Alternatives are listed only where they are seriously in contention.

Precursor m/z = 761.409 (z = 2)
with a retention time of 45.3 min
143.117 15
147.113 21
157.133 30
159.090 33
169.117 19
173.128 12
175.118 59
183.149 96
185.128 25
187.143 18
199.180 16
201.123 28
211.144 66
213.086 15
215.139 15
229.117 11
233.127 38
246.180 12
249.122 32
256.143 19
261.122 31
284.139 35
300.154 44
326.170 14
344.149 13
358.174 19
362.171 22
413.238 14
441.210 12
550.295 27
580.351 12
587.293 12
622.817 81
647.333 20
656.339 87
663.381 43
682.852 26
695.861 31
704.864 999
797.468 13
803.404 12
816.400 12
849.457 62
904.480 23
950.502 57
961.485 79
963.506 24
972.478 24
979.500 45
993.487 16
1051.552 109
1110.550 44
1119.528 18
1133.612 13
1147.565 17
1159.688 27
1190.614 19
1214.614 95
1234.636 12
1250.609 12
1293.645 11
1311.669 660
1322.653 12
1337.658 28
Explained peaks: {"175.12": "y1+ +R", "550.30": "y4+ +FLD", "663.38": "y5+ +I", "849.46": "y6+ +W", "950.50": "y7+ +T", "1051.55": "y8+ +T", "1214.61": "y9+ +Y", "1311.67": "y10+ +P", "656.34": "y10++", "704.86": "y11++ +P", "211.14": "b2+ +IP", "1293.65": "y10-H2O+", "647.33": "y10-H2O++", "695.86": "y11-H2O++", "183.15": "a2+", "201.12": "internal-LD-CO", "229.12": "internal-LD", "233.13": "internal-PY-CO", "261.12": "internal-PY", "358.17": "internal-PPY", "362.17": "internal-PYT", "159.09": "imm. W"}
Matches:
1) IPPYTTWIFLDR (prob. 0.99)
Molecular formula: C75H108N16O18; Share of listed intensity explained: 73%; Cleavages seen: 9 of 11; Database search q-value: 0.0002; Observed mass: 1520.803 Da; Residues whose order the peaks leave open: F9-D11

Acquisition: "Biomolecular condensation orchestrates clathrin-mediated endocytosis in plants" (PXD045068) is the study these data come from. This one is from Arabidopsis thaliana. The sample: strain: PSB-D; material: cell suspension culture. Enzyme used for proteolysis: trypsin. Measurements were performed with Q Exactive as the instrument.